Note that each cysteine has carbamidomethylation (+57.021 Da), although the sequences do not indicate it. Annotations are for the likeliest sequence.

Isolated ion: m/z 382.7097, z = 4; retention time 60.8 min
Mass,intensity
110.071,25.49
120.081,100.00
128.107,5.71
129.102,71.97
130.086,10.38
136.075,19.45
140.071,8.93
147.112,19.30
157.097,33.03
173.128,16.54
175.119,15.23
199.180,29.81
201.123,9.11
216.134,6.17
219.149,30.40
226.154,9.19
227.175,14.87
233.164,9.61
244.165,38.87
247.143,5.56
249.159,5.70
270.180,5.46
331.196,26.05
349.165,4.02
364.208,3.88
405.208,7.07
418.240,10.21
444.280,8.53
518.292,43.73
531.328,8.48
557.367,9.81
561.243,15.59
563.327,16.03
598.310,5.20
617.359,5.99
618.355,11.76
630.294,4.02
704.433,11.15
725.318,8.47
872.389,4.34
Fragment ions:
| m/z | ion |
|---|---|
| 110.071 | imm H |
| 120.081 | imm F |
| 129.102 | y1-18 |
| 130.086 | y1-17 |
| 147.112 | y1 |
| 157.097 | y3-18^2+ |
| 173.128 | int IS-28 |
| 199.180 | int LI-28 |
| 201.123 | int IS |
| 216.134 | int SK |
| 226.154 | y2-18 |
| 227.175 | int LI |
| 244.165 | y2 |
| 270.180 | y5-18^2+ |
| 331.196 | y3 |
| 405.208 | y10^3+ |
| 444.280 | y4 |
| 557.367 | y5 |
| 598.310 | y10-18^2+ |
| 704.433 | y6 |
Possible sequences:
  VSKEQDHFLISPK | 99%
Mods: none
Formula: C69H110N18O21
Precursor mass error: +0.3 ppm
Bond coverage: 7 of 12
Source protein: Beta-adducin (Add2, Q9QYB8)
Protein's organism: Mus musculus
Observed mass: 1526.810 Da
Order taken from the database: V1-K3, E4-H7

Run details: organism=Mus musculus. Sample conditions: material: whole brain lysate immunoprecipitate; treatment: anti-Gαo IP, GTPγS; dose: 100 µM nucleotide; extract: gel plug in-gel tryptic digest. The digestion used trypsin. Instrument and fragmentation method: Q Exactive Plus, HCD.